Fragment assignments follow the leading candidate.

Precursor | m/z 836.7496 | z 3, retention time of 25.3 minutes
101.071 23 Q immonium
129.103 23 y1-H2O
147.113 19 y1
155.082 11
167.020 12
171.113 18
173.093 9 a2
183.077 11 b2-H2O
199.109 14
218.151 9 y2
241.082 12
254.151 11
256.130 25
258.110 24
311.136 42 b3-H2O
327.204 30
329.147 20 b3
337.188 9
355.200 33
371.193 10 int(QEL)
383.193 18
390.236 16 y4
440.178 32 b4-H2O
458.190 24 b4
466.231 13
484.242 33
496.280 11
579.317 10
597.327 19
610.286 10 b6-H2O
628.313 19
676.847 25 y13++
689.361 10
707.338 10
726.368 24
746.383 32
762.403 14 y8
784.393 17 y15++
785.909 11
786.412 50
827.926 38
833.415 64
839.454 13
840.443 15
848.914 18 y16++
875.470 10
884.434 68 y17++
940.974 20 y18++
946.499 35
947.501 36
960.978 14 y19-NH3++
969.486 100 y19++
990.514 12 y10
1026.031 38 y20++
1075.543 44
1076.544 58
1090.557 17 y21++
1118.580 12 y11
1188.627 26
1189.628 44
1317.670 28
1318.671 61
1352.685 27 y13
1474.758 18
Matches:
  EAQELGIAETNPHQDISGLDTAAK	99%
Modifications: none; Molecular formula: C105H170N30O41; Matched intensity: 40%; From protein: Homoserine dehydrogenase (hom, Q6LWK7); Protein's organism: Methanococcus maripaludis
Likely co-fragmented peptide: TPGVEIEISGGGSGNGIK [z=2] - b2 199.11, b3 256.13, b4 355.20, b5 484.24, b6 597.33, y8 689.36, b7 726.37, y9 746.38, y10 833.42, b8 839.45, y11 946.50, y12 1075.54, y13 1188.63, y14 1317.67

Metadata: Species listed for the study: Nitratidesulfovibrio vulgaris str. Hildenborough and Methanococcus maripaludis S2. The sample: material: whole cells; medium: CCMA medium, anaerobic, 37 °C; time: stationary phase. Protein cleavage by trypsin. Note that the data were acquired on Orbitrap Exploris 480 with HCD fragmentation.